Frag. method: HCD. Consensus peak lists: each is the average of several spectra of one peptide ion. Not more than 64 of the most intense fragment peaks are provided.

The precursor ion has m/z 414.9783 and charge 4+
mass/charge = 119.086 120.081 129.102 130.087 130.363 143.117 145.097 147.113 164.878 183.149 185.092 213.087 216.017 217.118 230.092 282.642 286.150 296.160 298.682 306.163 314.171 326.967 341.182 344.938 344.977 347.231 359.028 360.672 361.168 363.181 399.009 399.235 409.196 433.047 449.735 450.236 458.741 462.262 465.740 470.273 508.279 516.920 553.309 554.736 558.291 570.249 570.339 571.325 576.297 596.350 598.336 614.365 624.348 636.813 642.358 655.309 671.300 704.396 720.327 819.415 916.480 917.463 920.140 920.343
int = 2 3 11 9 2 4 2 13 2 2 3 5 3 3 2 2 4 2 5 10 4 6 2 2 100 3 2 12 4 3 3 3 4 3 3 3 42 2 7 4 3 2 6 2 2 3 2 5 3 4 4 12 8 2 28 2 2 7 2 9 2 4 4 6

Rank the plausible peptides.
ERIATAVPDKNDTVK (99%)

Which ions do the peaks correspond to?
m/z 129.102: y1-H2O
m/z 130.087: y1-NH3
m/z 147.113: y1
m/z 185.092: PD-CO internal
m/z 213.087: PD internal
m/z 286.150: b2
m/z 306.163: y8^3
m/z 341.182: PDK internal
m/z 347.231: y3
m/z 399.235: b3
m/z 449.735: y8-H2O^2
m/z 450.236: y8-NH3^2
m/z 458.741: y8^2
m/z 462.262: y4
m/z 470.273: b4
m/z 508.279: y9^2
m/z 553.309: b5-H2O
m/z 558.291: y5-H2O
m/z 570.249: PDKND internal
m/z 571.325: b5
m/z 576.297: y5
m/z 598.336: b11^2
m/z 614.365: a6
m/z 624.348: b6-H2O
m/z 642.358: b6
m/z 671.300: PDKNDT internal
m/z 704.396: y6
m/z 819.415: y7
m/z 916.480: y8

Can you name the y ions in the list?
y1, y3, y4, y5, y6, y7, y8 and y9.

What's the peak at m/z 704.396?
m/z 704.396 is y6: the last 6 residues (KNDTVK), charge 1+.